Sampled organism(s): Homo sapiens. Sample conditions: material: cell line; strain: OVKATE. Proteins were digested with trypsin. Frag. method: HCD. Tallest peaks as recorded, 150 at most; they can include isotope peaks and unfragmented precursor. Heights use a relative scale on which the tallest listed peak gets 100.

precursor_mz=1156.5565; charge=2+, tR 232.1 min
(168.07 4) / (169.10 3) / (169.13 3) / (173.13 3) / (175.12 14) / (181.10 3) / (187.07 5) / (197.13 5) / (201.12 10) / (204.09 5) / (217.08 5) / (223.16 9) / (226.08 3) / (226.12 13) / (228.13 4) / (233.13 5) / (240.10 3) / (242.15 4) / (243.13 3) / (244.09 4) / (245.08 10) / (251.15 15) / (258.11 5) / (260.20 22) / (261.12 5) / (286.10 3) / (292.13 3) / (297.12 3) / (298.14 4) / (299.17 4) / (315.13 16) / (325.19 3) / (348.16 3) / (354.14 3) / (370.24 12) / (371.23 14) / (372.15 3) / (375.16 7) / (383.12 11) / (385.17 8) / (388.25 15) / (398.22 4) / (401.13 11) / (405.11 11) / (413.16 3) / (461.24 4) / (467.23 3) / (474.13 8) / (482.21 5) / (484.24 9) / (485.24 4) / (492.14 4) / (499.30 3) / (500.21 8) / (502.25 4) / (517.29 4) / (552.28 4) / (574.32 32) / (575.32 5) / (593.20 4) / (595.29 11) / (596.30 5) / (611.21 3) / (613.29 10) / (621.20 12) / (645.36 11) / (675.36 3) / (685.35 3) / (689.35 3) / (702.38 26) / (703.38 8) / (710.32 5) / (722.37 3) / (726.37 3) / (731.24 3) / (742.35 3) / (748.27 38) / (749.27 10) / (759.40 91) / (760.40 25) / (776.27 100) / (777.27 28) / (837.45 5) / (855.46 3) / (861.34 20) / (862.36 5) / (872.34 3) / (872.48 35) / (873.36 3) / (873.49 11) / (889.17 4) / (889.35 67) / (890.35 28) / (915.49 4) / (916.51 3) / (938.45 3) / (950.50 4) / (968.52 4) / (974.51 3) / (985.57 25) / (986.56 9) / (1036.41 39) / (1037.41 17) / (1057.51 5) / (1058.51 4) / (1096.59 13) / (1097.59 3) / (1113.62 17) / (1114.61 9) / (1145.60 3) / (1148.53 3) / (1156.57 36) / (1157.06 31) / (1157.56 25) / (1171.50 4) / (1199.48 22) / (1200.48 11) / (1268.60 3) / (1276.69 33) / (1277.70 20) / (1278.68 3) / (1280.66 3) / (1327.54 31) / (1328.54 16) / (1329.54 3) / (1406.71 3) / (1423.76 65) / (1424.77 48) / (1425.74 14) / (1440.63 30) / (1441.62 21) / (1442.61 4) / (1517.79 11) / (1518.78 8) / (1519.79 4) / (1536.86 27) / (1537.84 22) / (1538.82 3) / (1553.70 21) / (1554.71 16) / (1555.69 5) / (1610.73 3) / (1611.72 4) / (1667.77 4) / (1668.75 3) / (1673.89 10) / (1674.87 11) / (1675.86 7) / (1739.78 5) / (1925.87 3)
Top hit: DEC(+57.02)SFHIFYQLLGGAGEQLK
Confidence in the match: 0.99
Mods: carbamidomethylation on C3 | Molecular formula: C104H154N26O32S | Mass error: +1.8 ppm | Backbone bonds with an ion: 17 of 19 | Protein: Myosin-14 (MYH14, Q7Z406) | Taxon: Homo sapiens | Neutral mass: 2311.098 Da
Identified fragments: 776.27: b(6); 759.40: y(8); 889.35: b(7); 1423.76: y(13); 1424.77: y(13) isotope; 1036.41: b(8); 748.27: a(6); 872.48: y(9); 1276.69: y(12); 574.32: y(5); 1327.54: b(10); 1440.63: b(11); 777.27: b(6) isotope; 890.35: b(7) isotope; 702.38: y(7); 760.40: y(8) isotope; 985.57: y(10); 260.20: y(2); 1199.48: b(9); 1441.62: b(11) isotope; 1553.70: b(12); 1277.70: y(12) isotope; 1113.62: y(11); 1037.41: b(8) isotope; 315.13: int(GEQ); 1328.54: b(10) isotope; 1554.71: b(12) isotope; 388.25: y(3); 251.15: int(HI); 371.23: y(3)-NH3; 1096.59: y(11)-NH3; 370.24: y(3)-H2O; 621.20: b(5)-H2O; 645.36: y(6); 405.11: b(3); 1200.48: b(9) isotope; 873.49: y(9) isotope; 1673.89: y(15); 245.08: b(2); 749.27: a(6) isotope; 223.16: int(HI-CO); 474.13: b(4)-H2O; 703.38: y(7) isotope; 187.07: int(GE); 258.11: int(EQ); 575.32: y(5) isotope; 837.45: y(15) 2+; 217.08: a(2); 552.28: int(IFYQ); 228.13: int(LGG); 517.29: y(4); 398.22: int(FHI); 1611.72: b(13) isotope; 1667.77: b(14); 492.14: b(4); 242.15: int(QL); 299.17: int(LGGA); 1610.73: b(13); 297.12: int(GEQ-H2O); 240.10: int(EQ-H2O); 1097.59: y(11)-NH3 isotope; 1329.54: b(10) 2nd isotope; 855.46: y(9)-NH3; 292.13: int(YQ); 685.35: y(7)-NH3